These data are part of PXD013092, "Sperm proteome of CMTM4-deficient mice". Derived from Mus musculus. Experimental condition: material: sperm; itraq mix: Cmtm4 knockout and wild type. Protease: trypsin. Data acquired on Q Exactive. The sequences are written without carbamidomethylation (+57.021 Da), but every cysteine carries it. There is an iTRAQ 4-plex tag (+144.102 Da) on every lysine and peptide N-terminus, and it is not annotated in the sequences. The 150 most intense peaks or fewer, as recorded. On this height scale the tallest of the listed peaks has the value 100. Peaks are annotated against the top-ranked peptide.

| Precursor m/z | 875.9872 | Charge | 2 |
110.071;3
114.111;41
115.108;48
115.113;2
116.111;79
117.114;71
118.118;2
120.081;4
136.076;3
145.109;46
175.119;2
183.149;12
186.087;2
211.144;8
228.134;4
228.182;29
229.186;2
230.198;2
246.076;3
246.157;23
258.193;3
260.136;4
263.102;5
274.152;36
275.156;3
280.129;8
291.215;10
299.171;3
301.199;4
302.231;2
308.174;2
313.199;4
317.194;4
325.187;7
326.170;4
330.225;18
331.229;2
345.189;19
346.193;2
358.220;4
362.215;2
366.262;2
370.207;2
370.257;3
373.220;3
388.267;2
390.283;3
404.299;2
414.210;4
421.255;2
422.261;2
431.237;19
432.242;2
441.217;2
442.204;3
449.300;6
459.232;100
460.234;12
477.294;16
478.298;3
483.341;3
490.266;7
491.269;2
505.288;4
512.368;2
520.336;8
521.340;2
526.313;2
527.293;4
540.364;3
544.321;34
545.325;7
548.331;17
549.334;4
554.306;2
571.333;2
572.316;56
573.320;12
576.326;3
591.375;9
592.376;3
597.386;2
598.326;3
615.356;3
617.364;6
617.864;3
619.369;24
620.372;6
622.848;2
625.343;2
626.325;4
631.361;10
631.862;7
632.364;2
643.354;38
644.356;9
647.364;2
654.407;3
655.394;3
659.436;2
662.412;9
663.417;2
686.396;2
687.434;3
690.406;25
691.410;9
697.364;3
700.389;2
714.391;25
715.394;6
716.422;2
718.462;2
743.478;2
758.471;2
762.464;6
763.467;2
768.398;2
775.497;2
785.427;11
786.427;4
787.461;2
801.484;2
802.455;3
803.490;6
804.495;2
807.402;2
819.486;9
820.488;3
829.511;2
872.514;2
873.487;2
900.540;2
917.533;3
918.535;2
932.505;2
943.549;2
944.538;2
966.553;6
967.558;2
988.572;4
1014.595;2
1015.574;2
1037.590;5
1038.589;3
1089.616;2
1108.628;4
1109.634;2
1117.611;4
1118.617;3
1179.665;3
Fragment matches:
| m/z | ion |
|---|---|
| 114.11 | reporter ion |
| 115.11 | reporter ion |
| 115.11 | reporter ion |
| 116.11 | reporter ion |
| 117.11 | reporter ion |
| 118.12 | reporter ion 13C |
| 120.08 | immonium F |
| 145.11 | cleaved tag |
| 183.15 | PI-CO internal |
| 186.09 | AN internal |
| 211.14 | PI internal |
| 228.13 | NL internal |
| 246.16 | a1 |
| 263.10 | y2-NH3 |
| 274.15 | b1 |
| 275.16 | b1 13C |
| 280.13 | y2 |
| 299.17 | ANL internal |
| 302.23 | GK-CO internal |
| 317.19 | a2 |
| 325.19 | PIN internal |
| 330.23 | GK internal |
| 331.23 | GK internal 13C |
| 345.19 | b2 |
| 346.19 | b2 13C |
| 370.21 | ANLA internal |
| 370.26 | KP internal |
| 431.24 | a3 |
| 432.24 | a3 13C |
| 441.22 | b3-H2O |
| 442.20 | b3-NH3 |
| 459.23 | b3 |
| 460.23 | b3 13C |
| 477.29 | FGK internal |
| 478.30 | FGK internal 13C |
| 483.34 | KPI internal |
| 490.27 | y4 |
| 491.27 | y4 13C |
| 540.36 | GKPI internal |
| 544.32 | a4 |
| 545.33 | a4 13C |
| 548.33 | AFGK internal |
| 549.33 | AFGK internal 13C |
| 554.31 | b4-H2O |
| 572.32 | b4 |
| 573.32 | b4 13C |
| 597.39 | KPIN internal |
| 615.36 | a5 |
| 622.85 | b10-NH3++ |
| 625.34 | b5-H2O |
| 626.33 | b5-NH3 |
| 631.36 | b10++ |
| 631.86 | b10++ 13C |
| 632.36 | b10++ 13C2 |
| 643.35 | b5 |
| 644.36 | b5 13C |
| 686.40 | a6 |
| 697.36 | b6-NH3 |
| 714.39 | b6 |
| 715.39 | b6 13C |
| 762.46 | y5 |
| 763.47 | y5 13C |
| 768.40 | b7-NH3 |
| 785.43 | b7 |
| 786.43 | b7 13C |
| 802.46 | y6-NH3 |
| 819.49 | y6 |
| 820.49 | y6 13C |
| 932.51 | b8 |
| 966.55 | y7 |
| 967.56 | y7 13C |
| 1037.59 | y8 |
| 1038.59 | y8 13C |
| 1108.63 | y9 |
| 1109.63 | y9 13C |
| 1179.67 | y10 |
Ranked matches:
1) EANLAAAFGKPINF (99%)
Modified residues: only the fixed ones
Theoretical neutral mass: 1749.9657 Da
Precursor error: -3.4 ppm
Explained intensity: 76%
Protein match: Dihydrolipoyl dehydrogenase, mitochondrial (Dld, O08749)
Order not shown by the fragments: P11-I12, N13-F14